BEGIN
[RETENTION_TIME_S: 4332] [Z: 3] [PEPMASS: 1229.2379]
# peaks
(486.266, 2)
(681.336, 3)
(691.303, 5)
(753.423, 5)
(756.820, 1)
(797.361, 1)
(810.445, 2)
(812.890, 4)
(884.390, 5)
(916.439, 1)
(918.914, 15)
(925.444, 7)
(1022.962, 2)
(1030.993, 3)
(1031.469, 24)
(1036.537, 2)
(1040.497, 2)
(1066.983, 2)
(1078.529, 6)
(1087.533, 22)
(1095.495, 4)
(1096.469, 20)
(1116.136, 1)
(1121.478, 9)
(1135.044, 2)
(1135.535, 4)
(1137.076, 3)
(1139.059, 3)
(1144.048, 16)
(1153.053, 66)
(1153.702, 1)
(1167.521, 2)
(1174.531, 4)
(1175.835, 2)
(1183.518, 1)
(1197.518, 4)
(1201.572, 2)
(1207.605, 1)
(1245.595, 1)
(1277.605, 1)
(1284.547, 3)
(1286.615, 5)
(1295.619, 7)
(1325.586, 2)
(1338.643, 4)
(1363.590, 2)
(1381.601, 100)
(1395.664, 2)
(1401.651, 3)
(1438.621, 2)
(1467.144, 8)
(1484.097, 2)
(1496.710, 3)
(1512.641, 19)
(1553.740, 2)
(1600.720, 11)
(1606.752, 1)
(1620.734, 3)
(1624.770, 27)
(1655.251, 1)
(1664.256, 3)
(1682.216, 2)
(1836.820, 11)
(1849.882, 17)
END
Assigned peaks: 797.361 -> y7, 884.390 -> y8 +S, 1096.469 -> y10 +PD, 1197.518 -> y11 +T, 1284.547 -> y12 +S, 1381.601 -> y13 +P, 691.303 -> y13^2, 1512.641 -> y14 +M, 756.820 -> y14^2, 1836.820 -> y17 +PNL, 918.914 -> y17^2, 1031.469 -> y19^2 +PQ, 1066.983 -> y20^2 +A, 1095.495 -> y21^2 +G, 1174.531 -> y23^2 +GT, 1325.586 -> y26^2 +GNM, 1438.621 -> y28^2 +PE, 1467.144 -> y29^2 +G, 1600.720 -> y32^2 +PGI, 486.266 -> b4, 753.423 -> b7 +PGI, 810.445 -> b8 +G, 1036.537 -> b10 +PE, 1207.605 -> b12 +GN, 1338.643 -> b13 +M, 1395.664 -> b14 +G, 1496.710 -> b15 +T, 1553.740 -> b16 +G, 1624.770 -> b17 +A, 812.890 -> b17^2, 1849.882 -> b19 +PQ, 925.444 -> b19^2, 1030.993 -> b21^2 +PN, 1087.533 -> b22^2 +L, 1153.053 -> b23^2 +M, 1201.572 -> b24^2 +P, 1295.619 -> b26^2 +ST, 1401.651 -> b28^2 +PD, 1620.734 -> b32^2, 1664.256 -> b33^2 +S, 1363.590 -> y13-H2O, 1022.962 -> y19-NH3^2, 1606.752 -> b17-H2O, 916.439 -> b19-H2O^2, 1078.529 -> b22-H2O^2, 1144.048 -> b23-H2O^2, 1286.615 -> b26-H2O^2, 1655.251 -> b33-H2O^2, 681.336 -> internal-PQPNLM
Peptide candidates:
1) VRTEPGIGPEGNMGTGAPQPNLMPSTPDSGMYSPSR (prob. 99%)
Monoisotopic mass: 3684.6971 Da | Error: -1.4 ppm | Intensity explained: 92% | Bonds covered: 21 of 35 | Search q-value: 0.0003 | Protein match: AT-rich interactive domain-containing protein 1A (Arid1a, A2BH40) | Precursor neutral mass: 3684.692 Da | Residues the ladder does not order: V1-E4, P5-I7, P9-E10, G11-N12, P18-Q19, P20-N21, P27-D28, G30-Y32, P34-R36

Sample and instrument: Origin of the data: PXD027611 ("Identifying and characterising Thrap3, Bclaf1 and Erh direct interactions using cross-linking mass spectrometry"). The sample under study is from Mus musculus. Proteolytic enzyme: trypsin. Mass spectrometer: Orbitrap Fusion Lumos. Fragmentation method: CID.